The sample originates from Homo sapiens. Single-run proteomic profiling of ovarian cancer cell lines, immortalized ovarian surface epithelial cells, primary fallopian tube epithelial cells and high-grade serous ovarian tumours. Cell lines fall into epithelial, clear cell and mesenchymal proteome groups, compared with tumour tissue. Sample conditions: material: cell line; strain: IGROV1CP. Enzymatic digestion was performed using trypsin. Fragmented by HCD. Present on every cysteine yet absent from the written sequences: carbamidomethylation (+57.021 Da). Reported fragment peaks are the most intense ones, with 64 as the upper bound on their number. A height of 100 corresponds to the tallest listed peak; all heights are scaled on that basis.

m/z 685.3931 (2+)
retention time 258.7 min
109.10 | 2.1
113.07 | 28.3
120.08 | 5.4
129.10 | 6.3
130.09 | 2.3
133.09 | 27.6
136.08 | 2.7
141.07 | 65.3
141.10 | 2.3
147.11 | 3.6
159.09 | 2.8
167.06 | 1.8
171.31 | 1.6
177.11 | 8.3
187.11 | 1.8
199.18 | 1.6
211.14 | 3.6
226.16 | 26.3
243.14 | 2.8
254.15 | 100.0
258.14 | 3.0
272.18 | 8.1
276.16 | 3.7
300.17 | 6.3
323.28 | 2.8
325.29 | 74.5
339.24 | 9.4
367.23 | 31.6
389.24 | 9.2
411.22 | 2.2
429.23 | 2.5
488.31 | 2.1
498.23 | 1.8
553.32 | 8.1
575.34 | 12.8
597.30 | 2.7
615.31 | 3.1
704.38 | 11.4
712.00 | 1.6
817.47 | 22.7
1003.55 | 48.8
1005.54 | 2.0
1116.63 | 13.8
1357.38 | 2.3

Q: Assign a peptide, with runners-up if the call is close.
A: [Carbamyl]-PLIWIESVIEK 99%

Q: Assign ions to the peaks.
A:
113.07,a1
129.10,y1-H2O
130.09,y1-NH3
141.07,b1
147.11,y1
159.09,immonium W
187.11,internal-SV
226.16,a2
243.14,internal-IE
254.15,b2
258.14,y2-H2O
272.18,internal-IW-CO
276.16,y2
300.17,internal-IW
339.24,a3
367.23,b3
389.24,y3
488.31,y4
553.32,b4
575.34,y5
704.38,y6
817.47,y7
1003.55,y8
1116.63,y9